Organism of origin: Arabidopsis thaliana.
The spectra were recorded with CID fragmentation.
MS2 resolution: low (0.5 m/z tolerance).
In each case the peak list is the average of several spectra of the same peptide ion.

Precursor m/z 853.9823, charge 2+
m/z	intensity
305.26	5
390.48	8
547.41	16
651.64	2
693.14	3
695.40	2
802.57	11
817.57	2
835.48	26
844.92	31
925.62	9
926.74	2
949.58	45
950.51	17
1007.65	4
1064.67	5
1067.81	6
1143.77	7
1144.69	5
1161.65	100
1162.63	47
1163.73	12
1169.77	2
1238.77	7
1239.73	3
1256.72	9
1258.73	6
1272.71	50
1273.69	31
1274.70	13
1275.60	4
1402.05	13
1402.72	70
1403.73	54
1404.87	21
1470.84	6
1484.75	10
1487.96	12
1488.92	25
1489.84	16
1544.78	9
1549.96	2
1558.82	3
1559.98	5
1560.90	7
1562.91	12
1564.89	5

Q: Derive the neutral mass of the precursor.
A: Take the m/z, subtract 1.00728, multiply what remains by 2, and you get 1705.950 Da.

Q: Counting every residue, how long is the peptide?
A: Its length is 9 residues.

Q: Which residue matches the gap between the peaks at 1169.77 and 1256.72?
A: A gap of 86.95 fits serine (S), residue mass 87.03.

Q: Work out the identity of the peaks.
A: y4 (802.57), y5 (949.58), y6 (1064.67), y7 (1161.65), b7 (1169.77), b8 (1256.72), y7-H2O (1143.77), y8-NH3 (1272.71), b8-H2O (1238.77), a1 (390.48), parent-H2O++ (844.92), y5 isotope (950.51), y7 isotope (1162.63), y8-NH3 isotope (1273.69)

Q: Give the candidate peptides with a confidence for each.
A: {"[iTRAQ8plex]-IQPDFYTSK[iTRAQ8plex]": "very strong, 99%"}